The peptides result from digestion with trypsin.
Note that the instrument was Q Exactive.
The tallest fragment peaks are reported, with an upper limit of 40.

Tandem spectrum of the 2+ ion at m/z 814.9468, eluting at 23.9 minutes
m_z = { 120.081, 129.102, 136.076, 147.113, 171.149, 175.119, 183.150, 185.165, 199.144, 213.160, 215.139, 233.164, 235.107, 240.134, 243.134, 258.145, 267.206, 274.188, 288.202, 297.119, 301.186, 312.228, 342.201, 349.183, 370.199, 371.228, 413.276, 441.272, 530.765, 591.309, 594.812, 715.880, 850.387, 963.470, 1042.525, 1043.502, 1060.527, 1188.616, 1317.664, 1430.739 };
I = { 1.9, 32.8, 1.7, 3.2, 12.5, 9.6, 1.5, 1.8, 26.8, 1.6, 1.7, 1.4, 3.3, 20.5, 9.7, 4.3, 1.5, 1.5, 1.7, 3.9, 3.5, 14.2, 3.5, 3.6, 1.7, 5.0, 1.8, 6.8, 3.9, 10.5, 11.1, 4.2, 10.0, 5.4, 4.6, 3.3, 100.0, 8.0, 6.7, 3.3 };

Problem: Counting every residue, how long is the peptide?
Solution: Residue count: 15.

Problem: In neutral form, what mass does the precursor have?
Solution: Using (m/z − 1.00728) × 2, the mass is 1627.879 Da.

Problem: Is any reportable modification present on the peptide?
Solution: No, none.

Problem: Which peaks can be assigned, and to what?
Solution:
y1 +R: 175.119
y3 +SS: 349.183
y5 +LE: 591.309
y8 +GSD: 850.387
y9 +I: 963.470
y10 +P: 1060.527
y10²⁺: 530.765
y11 +K: 1188.616
y11²⁺: 594.812
y12 +E: 1317.664
y13 +L: 1430.739
y13²⁺: 715.880
b2 +VV: 199.144
b3 +L: 312.228
b4 +E: 441.272
y10-H2O: 1042.525
y10-NH3: 1043.502
a2: 171.149
a4: 413.276
int. VL-CO: 185.165
int. VL: 213.160
int. LE-CO: 215.139
int. EK-H2O: 240.134
int. LE: 243.134
int. EK: 258.145
int. VLE: 342.201
int. LEK: 371.228

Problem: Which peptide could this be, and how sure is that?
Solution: VVLEKPIGSDLESSR
Estimated probability: 99%
Also possible: nothing close

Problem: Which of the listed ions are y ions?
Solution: y1, y3, y5, y8, y9, y10, y11, y12 and y13.

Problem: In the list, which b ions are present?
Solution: b2, b3 and b4.